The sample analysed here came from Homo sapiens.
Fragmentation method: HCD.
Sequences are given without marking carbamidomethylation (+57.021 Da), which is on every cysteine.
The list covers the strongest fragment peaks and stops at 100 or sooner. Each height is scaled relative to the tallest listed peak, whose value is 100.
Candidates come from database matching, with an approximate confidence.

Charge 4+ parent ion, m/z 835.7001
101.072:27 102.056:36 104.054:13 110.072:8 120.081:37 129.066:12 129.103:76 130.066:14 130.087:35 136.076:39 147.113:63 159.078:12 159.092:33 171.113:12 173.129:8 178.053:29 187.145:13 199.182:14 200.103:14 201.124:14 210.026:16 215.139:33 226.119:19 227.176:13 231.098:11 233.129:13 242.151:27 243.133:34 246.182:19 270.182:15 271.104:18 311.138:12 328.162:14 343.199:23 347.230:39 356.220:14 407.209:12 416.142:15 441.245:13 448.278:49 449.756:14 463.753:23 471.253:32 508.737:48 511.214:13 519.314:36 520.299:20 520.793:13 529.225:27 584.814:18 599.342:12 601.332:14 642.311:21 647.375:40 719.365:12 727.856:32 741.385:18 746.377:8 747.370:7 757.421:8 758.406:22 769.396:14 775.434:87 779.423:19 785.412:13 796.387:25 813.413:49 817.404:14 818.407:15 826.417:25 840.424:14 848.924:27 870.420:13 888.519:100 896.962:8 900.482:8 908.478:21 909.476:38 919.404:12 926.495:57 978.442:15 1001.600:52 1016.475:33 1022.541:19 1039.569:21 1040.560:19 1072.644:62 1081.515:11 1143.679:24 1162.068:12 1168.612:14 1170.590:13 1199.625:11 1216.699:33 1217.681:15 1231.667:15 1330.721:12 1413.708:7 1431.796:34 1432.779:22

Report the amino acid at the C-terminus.
K (lysine).

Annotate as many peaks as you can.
[(147.113, "y1"), (246.182, "y2"), (347.230, "y3"), (448.278, "y4"), (519.314, "y5"), (647.375, "y6"), (775.434, "y7"), (888.519, "y8"), (1001.600, "y9"), (1072.644, "y10"), (1143.679, "y11"), (1431.796, "y14"), (200.103, "b2"), (328.162, "b3"), (813.413, "b7"), (407.209, "b7^2"), (926.495, "b8"), (463.753, "b8^2"), (1039.569, "b9"), (520.299, "b9^2"), (1168.612, "b10"), (584.814, "b10^2"), (727.856, "b13^2"), (848.924, "b15^2"), (129.103, "y1-18"), (130.087, "y1-17"), (757.421, "y7-18"), (758.406, "y7-17"), (311.138, "b3-17"), (796.387, "b7-17"), (908.478, "b8-18"), (909.476, "b8-17"), (1022.541, "b9-17"), (840.424, "b15-17^2"), (896.962, "b16-17^2"), (101.072, "a1"), (785.412, "a7"), (159.078, "internal SA"), (173.129, "internal TV-28"), (199.182, "internal LI-28"), (201.124, "internal TV"), (215.139, "internal EL-28"), (227.176, "internal LI"), (242.151, "internal IQ"), (243.133, "internal EL"), (343.199, "internal SAAL"), (356.220, "internal ELI"), (416.142, "internal EGND"), (441.245, "internal IQQA"), (102.056, "imm(E)")]

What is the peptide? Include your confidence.
QAQKDELILEGNDIELVSNSAALIQQATTVK
Estimated probability: 0.99

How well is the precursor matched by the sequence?
The computed m/z is 835.6965; the error is therefore +4.3 ppm.

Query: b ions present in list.
b2, b3, b7, b8, b9, b10, b13 and b15.

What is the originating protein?
Large ribosomal subunit protein uL6 (RPL9, P32969), residues 138 to 168.

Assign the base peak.
m/z 888.519, ion y8, the last 8 residues (IQQATTVK), charge 1+.